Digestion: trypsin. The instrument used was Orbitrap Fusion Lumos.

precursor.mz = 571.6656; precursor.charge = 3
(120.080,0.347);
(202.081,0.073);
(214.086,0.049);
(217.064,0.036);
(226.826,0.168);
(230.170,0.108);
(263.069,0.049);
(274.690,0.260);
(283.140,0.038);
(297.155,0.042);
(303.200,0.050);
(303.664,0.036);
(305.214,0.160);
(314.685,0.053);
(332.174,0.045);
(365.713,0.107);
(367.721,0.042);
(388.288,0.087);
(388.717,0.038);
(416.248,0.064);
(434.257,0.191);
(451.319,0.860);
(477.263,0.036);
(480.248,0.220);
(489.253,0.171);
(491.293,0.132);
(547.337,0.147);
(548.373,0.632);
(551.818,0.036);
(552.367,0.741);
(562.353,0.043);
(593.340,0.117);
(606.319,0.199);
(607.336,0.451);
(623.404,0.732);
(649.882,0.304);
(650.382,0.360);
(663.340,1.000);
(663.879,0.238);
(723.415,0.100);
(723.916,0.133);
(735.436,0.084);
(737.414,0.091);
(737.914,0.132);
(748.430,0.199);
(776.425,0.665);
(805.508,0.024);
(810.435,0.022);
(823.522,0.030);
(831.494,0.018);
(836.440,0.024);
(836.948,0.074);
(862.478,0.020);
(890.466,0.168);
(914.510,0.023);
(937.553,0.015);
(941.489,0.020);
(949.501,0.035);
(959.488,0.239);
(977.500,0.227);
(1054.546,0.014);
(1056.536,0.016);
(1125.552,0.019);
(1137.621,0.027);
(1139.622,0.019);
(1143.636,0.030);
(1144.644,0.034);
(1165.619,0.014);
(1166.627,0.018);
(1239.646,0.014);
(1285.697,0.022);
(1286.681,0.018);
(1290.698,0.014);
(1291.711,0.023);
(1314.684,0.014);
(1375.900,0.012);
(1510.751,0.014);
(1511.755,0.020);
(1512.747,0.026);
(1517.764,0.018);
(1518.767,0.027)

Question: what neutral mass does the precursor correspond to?
It is 1711.975 Da, since (m/z − 1.00728) × 3 gives that value.

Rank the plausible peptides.
(+304.21)-WDGINSLATK(+304.21) 0.99

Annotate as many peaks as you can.
ion	m/z
b_3	663.34
y_1	451.32
y_2	552.37
y_3	623.40
b_4	776.43
b_6-H2O	959.49
b_6	977.50
b_2	606.32
a_4	748.43
b_5	890.47
tag ion	305.21
b_1	491.29
internal-NS	202.08
y_3-H2O^2	303.20
a_6	949.50
y_5	823.52
y_5-H2O	805.51
a_5	862.48
y_6	937.55